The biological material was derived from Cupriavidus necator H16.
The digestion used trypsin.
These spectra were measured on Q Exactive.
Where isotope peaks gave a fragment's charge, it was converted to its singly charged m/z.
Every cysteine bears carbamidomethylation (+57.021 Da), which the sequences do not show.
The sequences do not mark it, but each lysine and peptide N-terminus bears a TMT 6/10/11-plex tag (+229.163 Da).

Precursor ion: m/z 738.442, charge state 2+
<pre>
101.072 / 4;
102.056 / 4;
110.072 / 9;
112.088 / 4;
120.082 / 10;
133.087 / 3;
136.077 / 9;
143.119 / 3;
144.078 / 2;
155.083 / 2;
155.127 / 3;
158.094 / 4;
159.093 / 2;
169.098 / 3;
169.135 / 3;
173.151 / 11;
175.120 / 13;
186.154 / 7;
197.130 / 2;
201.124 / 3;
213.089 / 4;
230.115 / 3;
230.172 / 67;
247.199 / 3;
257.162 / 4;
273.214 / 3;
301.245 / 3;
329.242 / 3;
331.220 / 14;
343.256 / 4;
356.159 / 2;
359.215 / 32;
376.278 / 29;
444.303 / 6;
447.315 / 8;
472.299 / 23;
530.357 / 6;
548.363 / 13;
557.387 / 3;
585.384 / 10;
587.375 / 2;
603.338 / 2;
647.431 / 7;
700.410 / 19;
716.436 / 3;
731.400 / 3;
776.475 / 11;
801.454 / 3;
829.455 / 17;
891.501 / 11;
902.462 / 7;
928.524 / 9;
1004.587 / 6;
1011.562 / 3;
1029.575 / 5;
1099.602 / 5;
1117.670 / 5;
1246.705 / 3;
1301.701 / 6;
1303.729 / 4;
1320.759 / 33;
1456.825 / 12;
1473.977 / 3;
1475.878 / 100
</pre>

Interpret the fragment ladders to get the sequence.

Taking the precursor at m/z 738.442 with its charge of 2+, we get a neutral mass of 1474.869 Da.

With water plus a proton (19.018) as the starting point, the y ladder from the C-terminus reads:
y1 376.278: +357.260 = K(+229.16)
y2 447.315: +71.037 = A
y3 548.363: +101.048 = T
y4 647.431: +99.068 = V
y5 776.475: +129.044 = E
y6 891.501: +115.026 = D
y7 1004.587: +113.086 = L/I
y8 1117.670: +113.083 = L/I
From the last y ion to the intact peptide (MH+): 358.21 = perhaps E, after taking off the terminal +229.16

b series, N-terminal end first, starting from the mass of a proton (1.007):
b1 359.215: +358.208 = perhaps E, after taking off the terminal +229.16
b2 472.299: +113.084 = L/I
b3 585.384: +113.085 = L/I
b4 700.410: +115.026 = D
b5 829.455: +129.045 = E
b6 928.524: +99.069 = V
b7 1029.575: +101.051 = T
Spacing between the final b ion and MH+ minus water: 428.29 = tentatively A + K(+229.16), order unknown

Partial sequence: [358.208]LLDEVTAK. I and L are not distinguished.

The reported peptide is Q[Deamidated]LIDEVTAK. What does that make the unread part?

- [TMT6plex]-Q[Deamidated]: calculated 358.206, observed 358.208
Peptide mass: 1474.865 Da (calculated).

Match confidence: 99%
Interpreted peaks:
ion	m/z
p	1475.878
intact tag	230.172
b1	359.215
y1	376.278
b2	472.299
b4	700.410
b5	829.455
a1	331.220
y3	548.363
y5	776.475
y6	891.501
b3	585.384
b6	928.524
y2	447.315
y4	647.431
a2	444.303
y7	1004.587
y3-H2O	530.357
y8	1117.670
b7	1029.575
imm. E	102.056
b7-H2O	1011.562
a3	557.387
a5	801.454